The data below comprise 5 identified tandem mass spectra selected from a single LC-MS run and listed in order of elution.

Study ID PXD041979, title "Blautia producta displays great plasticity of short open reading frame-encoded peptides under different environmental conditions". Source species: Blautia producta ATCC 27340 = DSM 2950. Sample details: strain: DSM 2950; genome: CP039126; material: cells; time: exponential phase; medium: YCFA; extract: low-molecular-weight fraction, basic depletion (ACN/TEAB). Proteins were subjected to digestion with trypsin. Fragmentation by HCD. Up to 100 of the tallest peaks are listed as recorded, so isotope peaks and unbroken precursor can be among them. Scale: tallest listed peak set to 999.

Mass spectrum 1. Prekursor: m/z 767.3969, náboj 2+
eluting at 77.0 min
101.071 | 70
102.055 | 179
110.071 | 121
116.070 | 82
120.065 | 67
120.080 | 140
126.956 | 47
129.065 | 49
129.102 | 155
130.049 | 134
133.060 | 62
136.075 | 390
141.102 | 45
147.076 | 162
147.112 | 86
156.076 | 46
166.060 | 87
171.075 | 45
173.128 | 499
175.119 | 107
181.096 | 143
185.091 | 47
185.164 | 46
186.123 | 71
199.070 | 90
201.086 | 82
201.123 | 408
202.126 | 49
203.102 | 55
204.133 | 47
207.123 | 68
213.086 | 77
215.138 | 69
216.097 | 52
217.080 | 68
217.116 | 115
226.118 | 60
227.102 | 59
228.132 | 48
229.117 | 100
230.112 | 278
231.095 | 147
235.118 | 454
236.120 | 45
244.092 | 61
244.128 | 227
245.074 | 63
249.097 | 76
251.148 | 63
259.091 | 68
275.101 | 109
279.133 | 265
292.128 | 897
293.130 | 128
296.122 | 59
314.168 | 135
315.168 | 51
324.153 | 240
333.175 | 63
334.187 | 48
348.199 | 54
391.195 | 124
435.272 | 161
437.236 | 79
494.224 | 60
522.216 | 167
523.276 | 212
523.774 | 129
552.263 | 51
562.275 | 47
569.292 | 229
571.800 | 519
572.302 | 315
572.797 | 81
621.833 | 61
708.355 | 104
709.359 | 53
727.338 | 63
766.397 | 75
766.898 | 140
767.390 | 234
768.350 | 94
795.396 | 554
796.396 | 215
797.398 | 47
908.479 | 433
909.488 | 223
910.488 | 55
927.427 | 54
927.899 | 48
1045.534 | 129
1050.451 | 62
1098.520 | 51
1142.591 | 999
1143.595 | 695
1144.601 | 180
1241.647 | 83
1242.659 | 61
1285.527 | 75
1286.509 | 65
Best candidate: YQVPHISTGDIFR at M+1 (99%)
Modifications: none; Calculated monoisotopic mass: 1531.7783 Da; Bonds covered: 8 of 12; Protein: Adenylate kinase (adk, A0ABX6JBR7); Residues the ladder does not order: Y1-Q2, T8-D10, I11-F12
Peaks accounted for: y10 (1142.591), b2 (292.128), y10 M+1 (1143.595), y7 (795.396), y10++ (571.800), int IS-CO (173.128), int PH (235.118), y8 (908.479), int IS (201.123), Y immonium (136.075), y10++ M+1 (572.302), y8 M+1 (909.488), y7 M+1 (796.396), y9++ (523.276), y10 M+2 (1144.601), y3 (435.272), parent++ (766.898), F immonium (120.080), y9++ M+1 (523.774), y9 (1045.534), b2 M+1 (293.130), b3 (391.195), H immonium (110.071), b2-NH3 (275.101), y1 (175.119), y6 (708.355), int DI (229.117), y11 (1241.647), Q immonium (101.071), int PH-CO (207.123), int HI (251.148), y11 M+1 (1242.659), y8 M+2 (910.488), int PHI (348.199), y6 M+1 (709.359), b10 (1098.520), int IS M+1 (202.126), int QV (228.132), int VPH (334.187), y7 M+2 (797.398), int PH M+1 (236.120)

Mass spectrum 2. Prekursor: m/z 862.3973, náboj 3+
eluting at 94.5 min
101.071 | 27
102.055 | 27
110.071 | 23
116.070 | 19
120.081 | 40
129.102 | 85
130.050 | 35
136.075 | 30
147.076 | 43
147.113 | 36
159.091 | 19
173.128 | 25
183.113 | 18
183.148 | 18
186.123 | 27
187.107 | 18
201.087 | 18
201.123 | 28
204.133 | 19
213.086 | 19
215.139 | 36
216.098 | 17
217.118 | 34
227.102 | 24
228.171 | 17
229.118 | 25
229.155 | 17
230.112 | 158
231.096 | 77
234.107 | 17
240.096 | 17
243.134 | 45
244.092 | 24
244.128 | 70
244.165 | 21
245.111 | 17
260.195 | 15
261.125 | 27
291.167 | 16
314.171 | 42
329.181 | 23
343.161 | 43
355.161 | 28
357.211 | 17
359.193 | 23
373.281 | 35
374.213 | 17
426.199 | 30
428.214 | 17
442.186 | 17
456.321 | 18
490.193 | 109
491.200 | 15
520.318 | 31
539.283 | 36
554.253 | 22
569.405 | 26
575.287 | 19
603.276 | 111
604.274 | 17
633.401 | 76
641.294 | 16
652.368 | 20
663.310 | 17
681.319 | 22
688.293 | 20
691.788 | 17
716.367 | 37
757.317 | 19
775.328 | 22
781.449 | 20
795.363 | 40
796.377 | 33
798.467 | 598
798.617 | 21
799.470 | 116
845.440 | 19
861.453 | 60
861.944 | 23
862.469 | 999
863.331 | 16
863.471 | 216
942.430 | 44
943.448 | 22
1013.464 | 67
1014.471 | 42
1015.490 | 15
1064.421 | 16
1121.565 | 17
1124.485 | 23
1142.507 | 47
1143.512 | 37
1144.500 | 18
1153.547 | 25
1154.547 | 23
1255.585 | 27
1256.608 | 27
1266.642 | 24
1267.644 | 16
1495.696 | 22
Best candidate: LEEQGMSPEQAQLEAFNENFSGK at M+2 (98%)
Modifications: none; Calculated monoisotopic mass: 2582.1595 Da; Bonds covered: 12 of 22; Protein: Glutamate synthase large subunit (gltB, A0ABX6J8Z2); Residues the ladder does not order: L1-E2, E3-M6, P8-Q12, E18-F20
Peaks accounted for: y1-H2O (129.102), y9 (1013.464), y10 (1142.507), b2 (243.134), y8 (942.430), y9 M+1 (1014.471), F immonium (120.081), y7 (795.363), y10 M+1 (1143.512), a2 (215.139), y1 (147.113), y11 (1255.585), E immonium (102.055), Q immonium (101.071), y2-H2O (186.123), y10-H2O (1124.485), b7 (775.328), y6 (681.319), b6 (688.293), y2 (204.133), b7-H2O (757.317), y2-NH3 (187.107), y6-H2O (663.310), y3 (291.167)

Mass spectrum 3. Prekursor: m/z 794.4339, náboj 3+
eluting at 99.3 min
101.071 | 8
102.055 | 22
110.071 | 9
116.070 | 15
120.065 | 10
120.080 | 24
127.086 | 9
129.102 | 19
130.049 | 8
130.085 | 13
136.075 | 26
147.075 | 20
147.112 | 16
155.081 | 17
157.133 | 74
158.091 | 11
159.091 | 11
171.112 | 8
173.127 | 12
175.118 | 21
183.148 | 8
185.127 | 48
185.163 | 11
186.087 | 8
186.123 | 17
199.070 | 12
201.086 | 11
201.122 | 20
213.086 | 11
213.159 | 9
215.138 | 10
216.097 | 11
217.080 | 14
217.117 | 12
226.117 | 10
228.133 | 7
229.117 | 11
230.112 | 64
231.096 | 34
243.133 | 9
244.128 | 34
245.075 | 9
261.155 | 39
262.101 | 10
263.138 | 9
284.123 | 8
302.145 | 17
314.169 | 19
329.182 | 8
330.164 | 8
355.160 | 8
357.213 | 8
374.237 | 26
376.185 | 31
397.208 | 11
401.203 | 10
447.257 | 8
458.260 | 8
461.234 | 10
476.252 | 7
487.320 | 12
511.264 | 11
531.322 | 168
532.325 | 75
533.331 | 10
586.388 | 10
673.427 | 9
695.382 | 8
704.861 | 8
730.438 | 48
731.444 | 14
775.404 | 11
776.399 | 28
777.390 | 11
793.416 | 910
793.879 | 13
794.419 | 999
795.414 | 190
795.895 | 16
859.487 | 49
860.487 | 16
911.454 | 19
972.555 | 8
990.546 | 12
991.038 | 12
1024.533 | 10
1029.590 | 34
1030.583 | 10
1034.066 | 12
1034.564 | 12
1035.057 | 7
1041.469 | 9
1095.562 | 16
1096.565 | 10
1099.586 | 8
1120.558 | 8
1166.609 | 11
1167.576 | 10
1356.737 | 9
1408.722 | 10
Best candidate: ALESPLYHIAANAGLEGSVIINK at M+1 (99%)
Modifications: none; Calculated monoisotopic mass: 2379.2798 Da; Bonds covered: 17 of 22; Protein: Chaperonin GroEL (groL, A0ABX6JG27); Residues the ladder does not order: A1-L2, P5-H8, N12-A13
Peaks accounted for: a2 (157.133), y8 (859.487), b2 (185.127), y7 (730.438), y2 (261.155), y10 (1029.590), y2-NH3 (244.128), Y immonium (136.075), y3 (374.237), E immonium (102.055), b3 (314.169), y1-H2O (129.102), b8 (911.454), b10 (1095.562), y8 M+1 (860.487), y1 (147.112), y7 M+1 (731.444), y1-NH3 (130.085), y4 (487.320), y19++ (990.546), y20++ (1034.066), y20++ M+1 (1034.564), int PLYH (511.264), b11 (1166.609), b10 M+1 (1096.565), b9 (1024.533), b14 (1408.722), int SPLY (461.234), b4 (401.203), y5 (586.388), y6 (673.427), H immonium (110.071), y14 (1356.737), int PLYHIA (695.382), y9 (972.555), y3-NH3 (357.213), int LES (330.164), b14++ (704.861)

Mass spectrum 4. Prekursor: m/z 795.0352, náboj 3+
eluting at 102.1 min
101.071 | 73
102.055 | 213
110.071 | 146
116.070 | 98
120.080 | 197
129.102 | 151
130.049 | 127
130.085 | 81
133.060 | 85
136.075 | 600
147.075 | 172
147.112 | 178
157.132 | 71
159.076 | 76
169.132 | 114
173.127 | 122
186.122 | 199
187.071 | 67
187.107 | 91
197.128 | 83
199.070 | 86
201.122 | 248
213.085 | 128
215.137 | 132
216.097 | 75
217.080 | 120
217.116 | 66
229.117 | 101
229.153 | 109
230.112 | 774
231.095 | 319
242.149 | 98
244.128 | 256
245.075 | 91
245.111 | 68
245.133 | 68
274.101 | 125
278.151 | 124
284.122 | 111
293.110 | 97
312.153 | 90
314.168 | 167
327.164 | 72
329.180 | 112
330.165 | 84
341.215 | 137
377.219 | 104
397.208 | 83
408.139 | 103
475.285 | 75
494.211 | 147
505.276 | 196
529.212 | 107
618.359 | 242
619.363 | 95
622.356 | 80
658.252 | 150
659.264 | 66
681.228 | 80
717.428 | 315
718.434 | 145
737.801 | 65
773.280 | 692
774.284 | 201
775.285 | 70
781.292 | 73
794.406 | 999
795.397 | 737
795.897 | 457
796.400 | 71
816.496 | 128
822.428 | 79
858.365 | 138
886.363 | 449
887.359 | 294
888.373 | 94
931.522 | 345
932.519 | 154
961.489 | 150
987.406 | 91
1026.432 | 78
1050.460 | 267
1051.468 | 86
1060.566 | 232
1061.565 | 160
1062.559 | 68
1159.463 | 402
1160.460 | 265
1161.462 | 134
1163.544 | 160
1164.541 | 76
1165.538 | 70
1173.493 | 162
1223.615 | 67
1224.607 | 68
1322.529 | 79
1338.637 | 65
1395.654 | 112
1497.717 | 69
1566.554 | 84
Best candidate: HGGYNEDITGDYEDVVIQVMK at M+1 (99%)
Modifications: none; Calculated monoisotopic mass: 2381.0845 Da; Bonds covered: 16 of 20; Protein: Kinase (GXM18_06005, A0ABX6J4P7); Residues the ladder does not order: H1-N5
Peaks accounted for: b7 (773.280), Y immonium (136.075), b8 (886.363), b11 (1159.463), y8 (931.522), y6 (717.428), b8 M+1 (887.359), b11 M+1 (1160.460), y5 (618.359), y9 (1060.566), E immonium (102.055), b7 M+1 (774.284), y4 (505.276), y1 (147.112), int DVV (314.168), y9 M+1 (1061.565), y8 M+1 (932.519), y1-H2O (129.102), b6 (658.252), b9++ (494.211), H immonium (110.071), y6 M+1 (718.434), a8 (858.365), int VIQ (341.215), b11 M+2 (1161.462), y7 (816.496), int TGD (274.101), y2 (278.151), b5 (529.212), y3 (377.219), int DYE (408.139), y5 M+1 (619.363), b9 (987.406), int DIT-H2O (312.153), int DIT (330.165), y1-NH3 (130.085), b12 (1322.529), b10-H2O (1026.432), Q immonium (101.071), b7 M+2 (775.285), y9 M+2 (1062.559), y10 M+1 (1224.607), y10 (1223.615), y11 (1338.637)

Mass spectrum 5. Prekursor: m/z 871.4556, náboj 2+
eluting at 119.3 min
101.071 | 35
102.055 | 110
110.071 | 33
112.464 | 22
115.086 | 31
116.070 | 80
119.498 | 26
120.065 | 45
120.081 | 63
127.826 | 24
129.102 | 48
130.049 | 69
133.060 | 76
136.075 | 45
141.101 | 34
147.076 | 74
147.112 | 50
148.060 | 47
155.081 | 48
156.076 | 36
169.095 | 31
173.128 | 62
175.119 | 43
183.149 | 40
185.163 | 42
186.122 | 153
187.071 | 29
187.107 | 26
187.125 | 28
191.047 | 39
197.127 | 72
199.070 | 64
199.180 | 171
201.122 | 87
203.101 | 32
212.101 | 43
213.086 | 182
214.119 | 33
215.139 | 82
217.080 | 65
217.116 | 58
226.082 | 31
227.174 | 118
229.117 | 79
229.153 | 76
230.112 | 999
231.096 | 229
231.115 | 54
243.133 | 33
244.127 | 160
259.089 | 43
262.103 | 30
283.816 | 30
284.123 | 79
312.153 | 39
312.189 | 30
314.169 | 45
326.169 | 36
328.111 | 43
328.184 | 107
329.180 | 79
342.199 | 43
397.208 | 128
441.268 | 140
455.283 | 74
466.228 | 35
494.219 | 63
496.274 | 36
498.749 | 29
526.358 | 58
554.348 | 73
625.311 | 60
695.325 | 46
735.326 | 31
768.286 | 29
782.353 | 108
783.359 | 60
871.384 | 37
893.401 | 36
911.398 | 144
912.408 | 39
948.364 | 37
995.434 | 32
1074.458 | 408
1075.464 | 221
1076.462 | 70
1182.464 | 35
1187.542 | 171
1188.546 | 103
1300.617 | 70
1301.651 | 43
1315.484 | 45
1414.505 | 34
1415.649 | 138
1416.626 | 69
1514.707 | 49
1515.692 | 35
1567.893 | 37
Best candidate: LIVDLIYESGFQGMR at M+1 (99%)
Modifications: none; Calculated monoisotopic mass: 1739.8916 Da; Bonds covered: 9 of 14; Protein: Ketol-acid reductoisomerase (NADP(+)) (ilvC, A0ABX6J7S5); Residues the ladder does not order: G10-M14
Peaks accounted for: y9 (1074.458), y9 M+1 (1075.464), y10 (1187.542), a2 (199.180), y8 (911.398), b4 (441.268), y12 (1415.649), b2 (227.174), E immonium (102.055), y7 (782.353), int IVD (328.184), y10 M+1 (1188.546), b5 (554.348), y9 M+2 (1076.462), y11 (1300.617), F immonium (120.081), y7 M+1 (783.359), a5 (526.358), y13 (1514.707), y6 (695.325), Y immonium (136.075), y1 (175.119), int DLI (342.199), y8 M+1 (912.408), y8-H2O (893.401), Q immonium (101.071)